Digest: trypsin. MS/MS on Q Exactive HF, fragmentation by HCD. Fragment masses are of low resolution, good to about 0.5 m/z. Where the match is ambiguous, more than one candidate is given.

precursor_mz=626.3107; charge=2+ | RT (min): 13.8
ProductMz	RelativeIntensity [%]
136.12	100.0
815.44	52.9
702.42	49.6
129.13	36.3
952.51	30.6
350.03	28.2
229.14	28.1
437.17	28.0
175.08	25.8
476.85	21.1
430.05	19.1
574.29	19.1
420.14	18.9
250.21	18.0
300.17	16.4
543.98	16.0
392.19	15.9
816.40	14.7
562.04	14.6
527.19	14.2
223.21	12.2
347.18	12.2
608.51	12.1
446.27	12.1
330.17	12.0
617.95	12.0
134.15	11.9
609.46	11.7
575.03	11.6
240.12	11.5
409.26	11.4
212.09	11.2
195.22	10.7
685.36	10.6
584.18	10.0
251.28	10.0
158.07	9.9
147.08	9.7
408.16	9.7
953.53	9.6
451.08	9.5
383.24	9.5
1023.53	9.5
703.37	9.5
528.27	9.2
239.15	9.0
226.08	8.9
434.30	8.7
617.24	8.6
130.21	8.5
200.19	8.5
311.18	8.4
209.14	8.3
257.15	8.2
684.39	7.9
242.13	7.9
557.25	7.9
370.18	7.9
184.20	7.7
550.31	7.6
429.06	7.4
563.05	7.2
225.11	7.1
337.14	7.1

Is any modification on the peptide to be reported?
None.

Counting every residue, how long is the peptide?
11 residues long.

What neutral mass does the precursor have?
Using (m/z − 1.00728) × 2, the mass is 1250.607 Da.

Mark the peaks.
158.07 → y1-NH3
175.08 → y1
212.09 → b2-NH3
229.14 → b2
300.17 → b3
330.17 → y3-NH3
347.18 → y3
409.26 → a4
420.14 → b4-NH3
437.17 → b4
446.27 → y4
476.85 → y8++
550.31 → b5
557.25 → y5-NH3
574.29 → y5
617.24 → parent-H2O++
684.39 → y6-H2O
685.36 → y6-NH3
702.42 → y6
703.37 → y6 13C
815.44 → y7
816.40 → y7 13C
952.51 → y8
953.53 → y8 13C
1023.53 → y9

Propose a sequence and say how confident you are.
1. NNAHIQQVGDR | near certain